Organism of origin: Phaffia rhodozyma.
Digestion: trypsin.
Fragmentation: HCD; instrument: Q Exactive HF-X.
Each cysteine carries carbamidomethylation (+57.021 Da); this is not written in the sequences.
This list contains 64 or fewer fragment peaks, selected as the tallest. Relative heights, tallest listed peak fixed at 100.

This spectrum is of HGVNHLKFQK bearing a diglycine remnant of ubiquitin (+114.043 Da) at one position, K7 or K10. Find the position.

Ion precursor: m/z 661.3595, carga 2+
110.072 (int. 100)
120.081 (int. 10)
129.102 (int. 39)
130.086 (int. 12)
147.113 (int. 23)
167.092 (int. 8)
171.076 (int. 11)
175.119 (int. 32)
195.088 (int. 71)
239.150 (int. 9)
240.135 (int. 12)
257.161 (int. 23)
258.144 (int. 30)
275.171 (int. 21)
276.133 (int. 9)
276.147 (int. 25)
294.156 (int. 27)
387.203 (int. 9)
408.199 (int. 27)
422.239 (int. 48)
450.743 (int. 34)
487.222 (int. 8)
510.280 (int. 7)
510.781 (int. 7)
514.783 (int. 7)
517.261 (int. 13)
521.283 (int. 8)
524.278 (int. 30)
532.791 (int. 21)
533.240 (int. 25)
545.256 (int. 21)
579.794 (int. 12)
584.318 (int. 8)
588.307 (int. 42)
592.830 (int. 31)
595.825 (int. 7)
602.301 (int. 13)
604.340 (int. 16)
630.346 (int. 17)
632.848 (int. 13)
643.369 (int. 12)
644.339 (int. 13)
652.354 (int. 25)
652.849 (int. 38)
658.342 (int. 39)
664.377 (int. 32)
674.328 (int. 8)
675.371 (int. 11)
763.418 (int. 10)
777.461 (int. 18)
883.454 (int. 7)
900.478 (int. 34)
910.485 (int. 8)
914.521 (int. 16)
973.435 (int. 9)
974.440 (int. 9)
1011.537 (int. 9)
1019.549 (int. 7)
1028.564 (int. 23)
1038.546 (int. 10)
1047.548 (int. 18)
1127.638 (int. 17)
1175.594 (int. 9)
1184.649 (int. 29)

Modification at K7 explains y3 at 422.239, b9^2 at 588.307 and b7 at 900.478; modification at K10 does not. K7 bears the modification, and the peptide is HGVNHLK[GG]FQK.

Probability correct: 99%
Peak assignments: H immonium 110.07, F immonium 120.08, y1-18 129.10, y1-17 130.09, y1 147.11, a2 167.09, b2 195.09, y2-18 257.16, y2-17 258.14, y2 275.17, int FQ 276.13, b3-18 276.15, b3 294.16, b4 408.20, y3 422.24, b7^2 450.74, y7^2 514.78, a5 517.26, b8^2 524.28, b5 545.26, b9-17^2 579.79, y9-17^2 584.32, b9^2 588.31, y9^2 592.83, a6 630.35, parent-18^2 652.35, parent-17^2 652.85, b6 658.34, y4 664.38, y5 777.46, b7-17 883.45, b7 900.48, y6 914.52, y7-17 1011.54, a8 1019.55, y7 1028.56, b8 1047.55, y8 1127.64, y9 1184.65